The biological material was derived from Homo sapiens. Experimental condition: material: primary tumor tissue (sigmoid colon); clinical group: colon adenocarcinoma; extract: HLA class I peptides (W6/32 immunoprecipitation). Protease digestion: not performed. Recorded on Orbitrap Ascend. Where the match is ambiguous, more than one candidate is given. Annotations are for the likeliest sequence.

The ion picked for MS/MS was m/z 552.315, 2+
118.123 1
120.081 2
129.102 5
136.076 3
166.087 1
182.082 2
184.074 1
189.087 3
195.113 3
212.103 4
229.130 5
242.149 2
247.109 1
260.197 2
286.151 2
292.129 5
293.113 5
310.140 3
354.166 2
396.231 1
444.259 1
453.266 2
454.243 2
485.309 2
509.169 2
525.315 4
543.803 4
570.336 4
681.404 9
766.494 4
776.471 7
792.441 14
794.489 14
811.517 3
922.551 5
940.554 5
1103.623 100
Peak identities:
182.082: y1 +Y
310.140: y2 +Q
286.151: b2 +RE
454.243: b4 +PA
681.404: b6 +VK
794.489: b7 +L
922.551: b8 +Q
292.129: y2-H2O
293.113: y2-NH3
776.471: b7-H2O
453.266: b8-NH3++
766.494: a7
543.803: prec-NH3++
1103.623: prec
136.076: imm. Y
Candidates: {"REPAVKLQY": 0.99}
Modified residues: none; Share of listed intensity explained: 71%; Backbone bonds with an ion: 5 of 8; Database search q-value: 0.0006; From protein: General transcription factor 3C polypeptide 4 (GTF3C4, Q9UKN8); Position in protein: 54-62; Protein's organism: Homo sapiens